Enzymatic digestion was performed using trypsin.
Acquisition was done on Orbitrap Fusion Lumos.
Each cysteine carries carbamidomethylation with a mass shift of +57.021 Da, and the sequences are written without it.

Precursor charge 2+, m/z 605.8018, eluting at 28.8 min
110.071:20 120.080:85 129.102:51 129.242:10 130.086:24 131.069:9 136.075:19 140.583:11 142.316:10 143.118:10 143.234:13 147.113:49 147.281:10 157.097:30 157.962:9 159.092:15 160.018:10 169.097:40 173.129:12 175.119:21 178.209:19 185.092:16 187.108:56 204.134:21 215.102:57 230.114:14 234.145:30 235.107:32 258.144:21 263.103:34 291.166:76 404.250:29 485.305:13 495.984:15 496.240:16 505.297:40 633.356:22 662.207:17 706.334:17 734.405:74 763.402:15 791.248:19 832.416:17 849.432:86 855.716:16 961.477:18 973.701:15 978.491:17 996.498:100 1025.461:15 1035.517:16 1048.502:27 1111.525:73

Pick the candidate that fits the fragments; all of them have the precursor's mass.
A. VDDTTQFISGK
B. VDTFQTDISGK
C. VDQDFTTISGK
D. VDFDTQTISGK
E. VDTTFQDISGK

(D)

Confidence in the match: confident, 99%
Explained peaks:
120.080 immonium F
129.102 y1-H2O
130.086 y1-NH3
147.113 y1
187.108 a2
204.134 y2
215.102 b2
230.114 internal TQ
235.107 internal DF-CO
258.144 internal ISG
263.103 internal DF
291.166 y3
404.250 y4
505.297 y5
633.356 y6
734.405 y7
849.432 y8
978.491 y9-H2O
996.498 y9
1111.525 y10